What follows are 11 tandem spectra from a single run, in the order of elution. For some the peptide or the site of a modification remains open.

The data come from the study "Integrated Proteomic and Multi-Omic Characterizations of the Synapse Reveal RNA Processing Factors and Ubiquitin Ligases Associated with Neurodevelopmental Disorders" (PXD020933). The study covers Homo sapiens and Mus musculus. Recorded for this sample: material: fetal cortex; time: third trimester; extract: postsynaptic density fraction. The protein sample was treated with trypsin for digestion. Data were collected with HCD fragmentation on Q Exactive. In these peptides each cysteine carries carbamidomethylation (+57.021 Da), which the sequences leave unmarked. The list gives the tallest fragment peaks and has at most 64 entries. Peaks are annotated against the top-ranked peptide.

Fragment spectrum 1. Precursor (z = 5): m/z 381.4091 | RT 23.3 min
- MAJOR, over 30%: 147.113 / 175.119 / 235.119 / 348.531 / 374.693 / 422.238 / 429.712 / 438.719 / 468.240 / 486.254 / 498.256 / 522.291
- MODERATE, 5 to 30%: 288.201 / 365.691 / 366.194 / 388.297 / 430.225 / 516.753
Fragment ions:
ion	m/z
y1+	147.113
internal PH	235.119
y6++	365.691
b6++	374.693
y7++	422.238
b7-H2O++	429.712
b11+++	430.225
b7++	438.719
b8-H2O++	486.254
Call: ERVEPHQLAIDRPSQK (prob. 90%)
Monoisotopic mass: 1902.0072 Da; From protein: Alpha-tubulin N-acetyltransferase 1 (ATAT1, Q5SQI0); Residues whose order the peaks leave open: E1-H6, L8-A9, R12-Q15

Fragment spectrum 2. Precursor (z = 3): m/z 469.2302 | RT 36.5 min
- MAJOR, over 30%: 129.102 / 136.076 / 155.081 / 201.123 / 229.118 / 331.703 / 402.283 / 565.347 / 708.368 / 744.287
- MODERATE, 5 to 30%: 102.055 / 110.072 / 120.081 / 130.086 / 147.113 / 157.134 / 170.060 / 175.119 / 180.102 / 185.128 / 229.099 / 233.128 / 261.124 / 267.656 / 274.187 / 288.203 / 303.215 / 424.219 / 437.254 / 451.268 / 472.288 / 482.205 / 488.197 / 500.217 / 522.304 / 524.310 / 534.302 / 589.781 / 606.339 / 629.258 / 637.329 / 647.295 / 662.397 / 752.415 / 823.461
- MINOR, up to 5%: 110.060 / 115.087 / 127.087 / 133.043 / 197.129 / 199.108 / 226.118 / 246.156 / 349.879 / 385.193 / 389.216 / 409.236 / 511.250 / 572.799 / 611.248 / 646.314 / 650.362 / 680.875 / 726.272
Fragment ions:
ion	m/z
E immonium	102.055
y1-H2O+	129.102
y1-NH3+	130.086
y1+	147.113
y5++	331.703
y11++	646.314
y5+	662.397
b7-H2O+	726.272
b7+	744.287
Call: NGNEEEARM(ox)VLK (prob. 75%); or something else (prob. 25%)

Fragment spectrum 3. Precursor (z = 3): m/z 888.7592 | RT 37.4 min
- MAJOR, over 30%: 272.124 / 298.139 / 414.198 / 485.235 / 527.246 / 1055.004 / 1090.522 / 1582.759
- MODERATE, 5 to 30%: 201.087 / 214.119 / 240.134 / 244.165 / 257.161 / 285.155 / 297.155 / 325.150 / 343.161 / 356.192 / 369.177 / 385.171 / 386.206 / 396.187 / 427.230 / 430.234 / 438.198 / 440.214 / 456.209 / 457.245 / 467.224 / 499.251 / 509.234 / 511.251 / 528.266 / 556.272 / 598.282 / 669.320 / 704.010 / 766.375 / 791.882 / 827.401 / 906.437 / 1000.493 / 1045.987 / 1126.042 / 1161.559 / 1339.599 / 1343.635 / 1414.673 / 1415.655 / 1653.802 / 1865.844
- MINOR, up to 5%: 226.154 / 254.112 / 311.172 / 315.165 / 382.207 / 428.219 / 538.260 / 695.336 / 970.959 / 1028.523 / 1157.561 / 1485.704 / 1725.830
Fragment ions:
ion	m/z
b4-NH3+	440.214
b4+	457.245
b6+	669.320
y15++	791.882
b15+	1582.759
Call: TQNLPDGQLDGSINEEQPARDGGPR (prob. 60%); or something else (prob. 40%)

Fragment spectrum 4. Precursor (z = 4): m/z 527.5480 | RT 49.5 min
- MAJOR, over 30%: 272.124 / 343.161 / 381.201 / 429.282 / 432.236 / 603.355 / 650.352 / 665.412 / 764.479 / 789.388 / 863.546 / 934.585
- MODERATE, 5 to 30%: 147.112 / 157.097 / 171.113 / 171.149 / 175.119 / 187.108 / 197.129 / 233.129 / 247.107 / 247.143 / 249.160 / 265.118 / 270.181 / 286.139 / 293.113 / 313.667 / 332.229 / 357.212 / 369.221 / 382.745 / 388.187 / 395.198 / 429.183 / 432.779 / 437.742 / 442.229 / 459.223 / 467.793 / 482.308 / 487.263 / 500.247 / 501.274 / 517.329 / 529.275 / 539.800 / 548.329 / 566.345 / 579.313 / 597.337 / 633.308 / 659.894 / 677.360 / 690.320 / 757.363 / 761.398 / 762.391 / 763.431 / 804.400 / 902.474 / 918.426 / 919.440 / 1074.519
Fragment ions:
ion	m/z
y1+	147.112
b2+	157.097
internal LG	171.113
internal VAV	270.181
b3+	272.124
internal LGD	286.139
b6++	313.667
y3+	332.229
internal GDVA	343.161
y7++	382.745
b7++	395.198
y4+	429.282
y9++	467.793
a5+	501.274
y10++	517.329
b5+	529.275
y5+	566.345
y12++	603.355
y13++	659.894
y6+	665.412
a7+	761.398
y7+	764.479
b7+	789.388
y8+	863.546
b8+	902.474
y9+	934.585
b10+	1074.519
Call: GVDRTPYLGDVAVVVHPGKK (prob. 99%)
Monoisotopic mass: 2106.1586 Da; From protein: Dihydropyrimidinase-related protein 5 (DPYSL5, Q9BPU6); Residues whose order the peaks leave open: G1-V2, R4-T5, G9-D10, G18-K19

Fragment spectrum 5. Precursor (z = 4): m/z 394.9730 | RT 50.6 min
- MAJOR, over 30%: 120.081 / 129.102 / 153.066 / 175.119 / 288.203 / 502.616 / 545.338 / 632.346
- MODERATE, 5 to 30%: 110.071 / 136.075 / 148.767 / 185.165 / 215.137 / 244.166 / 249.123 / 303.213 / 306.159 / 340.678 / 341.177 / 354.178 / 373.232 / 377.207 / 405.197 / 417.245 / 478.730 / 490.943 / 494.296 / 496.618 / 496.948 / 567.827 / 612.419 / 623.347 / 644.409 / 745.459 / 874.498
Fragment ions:
ion	m/z
F immonium	120.081
y1+	175.119
y2+	288.203
y6++	373.232
y3+	417.245
y8++	494.296
y13+++	502.616
y4+	545.338
y9++	567.827
y10-H2O++	623.347
y10++	632.346
y5+	644.409
y6+	745.459
y7+	874.498
Call: AGGKEFLETVKELR (prob. 99%)
Monoisotopic mass: 1575.8621 Da; Residues whose order the peaks leave open: G2-K4

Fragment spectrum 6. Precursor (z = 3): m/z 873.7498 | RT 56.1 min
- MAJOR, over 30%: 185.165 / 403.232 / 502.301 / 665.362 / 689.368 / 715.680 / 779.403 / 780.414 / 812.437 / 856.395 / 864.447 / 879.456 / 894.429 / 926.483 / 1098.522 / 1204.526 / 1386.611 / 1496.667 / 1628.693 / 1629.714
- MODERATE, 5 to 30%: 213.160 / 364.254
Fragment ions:
ion	m/z
a2+	185.165
b2+	213.160
y3+	403.232
y4+	502.301
y5+	665.362
b7+	779.403
y6+	812.437
y7+	926.483
y9+	1098.522
y14+	1628.693
Call: LVKDGEHVIDQGDDGDNFYVIDR (prob. 90%)
Monoisotopic mass: 2618.2249 Da; From protein: cAMP-dependent protein kinase type II-beta regulatory subunit (PRKAR2B, P31323); Residues whose order the peaks leave open: L1-V2, K3-H7, V8-I9, D10-D14, G15-D16, I21-R23

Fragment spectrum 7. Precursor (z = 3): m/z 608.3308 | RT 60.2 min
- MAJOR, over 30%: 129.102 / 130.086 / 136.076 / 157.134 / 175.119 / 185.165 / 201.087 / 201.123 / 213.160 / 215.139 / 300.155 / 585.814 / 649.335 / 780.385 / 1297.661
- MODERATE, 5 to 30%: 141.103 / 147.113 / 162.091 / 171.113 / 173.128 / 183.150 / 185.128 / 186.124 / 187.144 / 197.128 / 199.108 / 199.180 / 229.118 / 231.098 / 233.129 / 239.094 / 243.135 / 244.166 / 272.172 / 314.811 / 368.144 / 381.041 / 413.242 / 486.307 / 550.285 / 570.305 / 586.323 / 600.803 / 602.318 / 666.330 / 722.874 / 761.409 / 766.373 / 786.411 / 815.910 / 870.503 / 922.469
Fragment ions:
ion	m/z
y1-H2O+	129.102
y1-NH3+	130.086
Y immonium	136.076
y1+	147.113
internal AL-CO	157.134
internal AV	171.113
internal AL	185.128
a2+	185.165
internal PT	199.108
internal EA	201.087
internal VE-CO	201.123
b2+	213.160
internal VE	229.118
internal VEA	300.155
b4+	413.242
y9++	550.285
y10++	600.803
y11++	649.335
y11+	1297.661
Call: IVEALPTYGVHYYAVK (prob. 90%)
Monoisotopic mass: 1821.9665 Da; Residues whose order the peaks leave open: I1-V2, E3-A4, Y8-V15

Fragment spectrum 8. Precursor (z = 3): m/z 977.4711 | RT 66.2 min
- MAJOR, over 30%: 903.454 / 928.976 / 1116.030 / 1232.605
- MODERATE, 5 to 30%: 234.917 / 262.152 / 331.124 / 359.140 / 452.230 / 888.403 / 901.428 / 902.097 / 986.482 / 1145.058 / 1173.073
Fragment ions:
ion	m/z
y2+	262.152
internal PTC	359.140
y8++	452.230
b8+	888.403
y26+++	901.428
y8+	903.454
y18++	928.976
y19++	986.482
y22++	1116.030
y11+	1232.605
Call: LDPTCLGMADPASVGNVETVPATKEDSR (prob. 90%)
Monoisotopic mass: 2929.3797 Da; From protein: G protein-regulated inducer of neurite outgrowth 1 (GPRIN1, Q7Z2K8); Residues whose order the peaks leave open: L1-D2, P3-L6, G7-M8, P11-V17, E18-V20, P21-D26, S27-R28

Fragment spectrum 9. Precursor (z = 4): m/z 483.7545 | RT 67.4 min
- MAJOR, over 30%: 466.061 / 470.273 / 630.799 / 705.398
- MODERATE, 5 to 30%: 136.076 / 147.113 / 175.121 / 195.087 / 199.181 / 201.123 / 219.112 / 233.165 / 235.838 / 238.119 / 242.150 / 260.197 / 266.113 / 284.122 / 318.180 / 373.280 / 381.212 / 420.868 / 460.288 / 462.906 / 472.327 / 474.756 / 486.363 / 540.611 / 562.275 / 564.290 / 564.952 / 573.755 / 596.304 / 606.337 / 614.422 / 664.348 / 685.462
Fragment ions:
ion	m/z
y1+	175.121
b3+	242.150
internal AFV	318.180
y11+++	420.868
y4+	470.273
y14+++	540.611
y10++	562.275
y15+++	564.290
y11++	630.799
y6+	664.348
Call: AGLAFVLHCIADGHPTPR (prob. 90%)
Monoisotopic mass: 1930.9836 Da; From protein: Immunoglobulin superfamily containing leucine-rich repeat protein 2 (ISLR2, Q6UXK2); Residues whose order the peaks leave open: A1-L3, F5-L7, C9-D12, G13-H14, P15-P17

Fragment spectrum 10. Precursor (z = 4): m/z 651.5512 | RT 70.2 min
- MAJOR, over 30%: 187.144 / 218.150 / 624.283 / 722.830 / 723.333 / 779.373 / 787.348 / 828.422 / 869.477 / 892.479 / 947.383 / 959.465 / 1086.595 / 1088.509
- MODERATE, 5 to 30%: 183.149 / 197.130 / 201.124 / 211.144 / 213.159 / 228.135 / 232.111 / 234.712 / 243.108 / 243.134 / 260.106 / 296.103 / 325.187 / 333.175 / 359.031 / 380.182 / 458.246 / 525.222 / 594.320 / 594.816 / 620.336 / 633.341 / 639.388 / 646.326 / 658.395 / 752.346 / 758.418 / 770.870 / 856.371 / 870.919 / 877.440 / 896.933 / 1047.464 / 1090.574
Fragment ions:
ion	m/z
y2-NH3+	201.124
y2+	218.150
y3+	333.175
b4+	525.222
b5+	624.283
y12++	722.830
y12++ isotope	723.333
y13++	779.373
b6+	787.348
y7+	828.422
b7+	947.383
y8+	959.465
y9+	1088.509
Call: SWHNVYCVINNQEMGFYKDAK (prob. 99%)
Monoisotopic mass: 2602.1733 Da; Residues whose order the peaks leave open: S1-N4, N10-Q12, G15-K18, A20-K21

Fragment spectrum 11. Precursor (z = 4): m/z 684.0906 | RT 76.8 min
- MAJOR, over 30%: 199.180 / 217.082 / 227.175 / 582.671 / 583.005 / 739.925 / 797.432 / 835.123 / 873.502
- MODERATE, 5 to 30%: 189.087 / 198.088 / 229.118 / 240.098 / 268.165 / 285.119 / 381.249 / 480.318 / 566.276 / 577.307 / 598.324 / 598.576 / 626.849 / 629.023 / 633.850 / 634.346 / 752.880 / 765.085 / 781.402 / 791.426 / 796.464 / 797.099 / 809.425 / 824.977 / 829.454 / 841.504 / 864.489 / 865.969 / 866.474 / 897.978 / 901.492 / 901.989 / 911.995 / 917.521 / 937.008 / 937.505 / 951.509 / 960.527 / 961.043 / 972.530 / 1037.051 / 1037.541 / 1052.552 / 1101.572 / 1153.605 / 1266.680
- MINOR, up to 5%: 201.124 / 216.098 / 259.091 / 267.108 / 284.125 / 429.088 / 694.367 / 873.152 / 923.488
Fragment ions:
ion	m/z
a2+	189.087
b2+	217.082
y9-H2O++	566.276
y12++	752.880
y13++	809.425
y14++	865.969
y14++ isotope	866.474
y15++	901.492
y15++ isotope	901.989
y16++	937.008
y7+	937.505
y17++	972.530
y18++	1037.051
y19++	1101.572
Call: SESEVEEAAAIIAQRPDNPREFFK (prob. 90%)
Monoisotopic mass: 2732.3406 Da; From protein: Drebrin (DBN1, Q16643); Residues whose order the peaks leave open: S1-E2, S3-V5, A13-D17, N18-K24
Likely also present: GASSPGILVLTTGLSKPFM(ox)R [z=3] - b3+ 216.098, y5+ 694.367, y6+ 781.402, y8+ 951.509, y9+ 1052.552, y10+ 1153.605